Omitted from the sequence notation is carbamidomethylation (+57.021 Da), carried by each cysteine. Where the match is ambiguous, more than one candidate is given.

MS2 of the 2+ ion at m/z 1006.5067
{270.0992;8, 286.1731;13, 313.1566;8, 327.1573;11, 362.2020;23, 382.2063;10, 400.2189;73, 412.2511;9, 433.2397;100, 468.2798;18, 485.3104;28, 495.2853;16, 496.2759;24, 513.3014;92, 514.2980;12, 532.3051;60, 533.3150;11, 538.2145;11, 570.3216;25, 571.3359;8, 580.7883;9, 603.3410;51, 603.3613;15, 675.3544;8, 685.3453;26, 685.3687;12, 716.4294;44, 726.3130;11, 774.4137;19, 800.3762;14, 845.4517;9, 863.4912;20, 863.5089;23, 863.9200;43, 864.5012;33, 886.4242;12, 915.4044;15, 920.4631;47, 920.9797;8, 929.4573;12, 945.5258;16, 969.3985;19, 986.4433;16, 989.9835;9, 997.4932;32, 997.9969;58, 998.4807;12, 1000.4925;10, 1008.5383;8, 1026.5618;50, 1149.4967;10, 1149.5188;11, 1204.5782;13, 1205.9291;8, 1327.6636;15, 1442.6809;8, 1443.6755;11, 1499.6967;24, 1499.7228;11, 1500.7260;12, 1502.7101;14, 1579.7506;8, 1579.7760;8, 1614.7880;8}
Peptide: TALNLGDDDAYFLAVASQK (confidence 99%)
Mods: none; Elemental formula: C89H138N22O31; Calculated monoisotopic mass: 2010.9898 Da; Mass error: +4.5 ppm; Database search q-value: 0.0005; Source protein: Glutamyl-tRNA(Gln) amidotransferase subunit E (gatE, A0ABY6HRA0); Protein's organism: Candidatus Lokiarchaeum
Annotated peaks:
{270.0992;8 (unknown), 286.1731;13 (b3), 313.1566;8 (unknown), 327.1573;11 (unknown), 362.2020;23 (y3), 382.2063;10 (b4-H2O), 400.2189;73 (b4), 412.2511;9 (internal-ALNL), 433.2397;100 (y4), 468.2798;18 (unknown), 485.3104;28 (a5), 495.2853;16 (b5-H2O), 496.2759;24 (b5-NH3), 513.3014;92 (b5), 514.2980;12 (y5-H2O), 532.3051;60 (y5), 533.3150;11 (unknown), 538.2145;11 (unknown), 570.3216;25 (b6), 571.3359;8 (unknown), 580.7883;9 (unknown), 603.3410;51 (y6), 603.3613;15 (unknown), 675.3544;8 (unknown), 685.3453;26 (b7), 685.3687;12 (unknown), 716.4294;44 (y7), 726.3130;11 (unknown), 774.4137;19 (unknown), 800.3762;14 (b8), 845.4517;9 (unknown), 863.4912;20 (y8), 863.5089;23 (unknown), 863.9200;43 (y16++), 864.5012;33 (unknown), 886.4242;12 (unknown), 915.4044;15 (b9), 920.4631;47 (y17++), 920.9797;8 (unknown), 929.4573;12 (unknown), 945.5258;16 (unknown), 969.3985;19 (b10-NH3), 986.4433;16 (b10), 989.9835;9 (unknown), 997.4932;32 (p-H2O++), 997.9969;58 (p-NH3++), 998.4807;12 (unknown), 1000.4925;10 (unknown), 1008.5383;8 (y9-H2O), 1026.5618;50 (y9), 1149.4967;10 (b11), 1149.5188;11 (unknown), 1204.5782;13 (unknown), 1205.9291;8 (unknown), 1327.6636;15 (y12), 1442.6809;8 (y13), 1443.6755;11 (y13 M+1), 1499.6967;24 (y14), 1499.7228;11 (unknown), 1500.7260;12 (unknown), 1502.7101;14 (unknown), 1579.7506;8 (unknown), 1579.7760;8 (b15), 1614.7880;8 (unknown)}

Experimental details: Sample from Candidatus Lokiarchaeum ossiferum. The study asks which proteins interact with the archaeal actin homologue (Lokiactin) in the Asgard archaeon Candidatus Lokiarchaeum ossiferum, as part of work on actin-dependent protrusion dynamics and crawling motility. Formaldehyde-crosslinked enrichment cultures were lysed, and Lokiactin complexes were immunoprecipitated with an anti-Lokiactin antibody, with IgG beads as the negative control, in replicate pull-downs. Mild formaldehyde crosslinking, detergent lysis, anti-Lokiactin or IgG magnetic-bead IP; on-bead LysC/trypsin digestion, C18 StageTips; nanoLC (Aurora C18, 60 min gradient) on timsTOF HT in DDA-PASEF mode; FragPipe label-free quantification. Conditions of this sample: material: formaldehyde-crosslinked cell lysate; treatment: IgG beads (control); extract: immunoprecipitation, on-bead digest. Proteins were subjected to digestion with trypsin. MS used: timsTOF HT.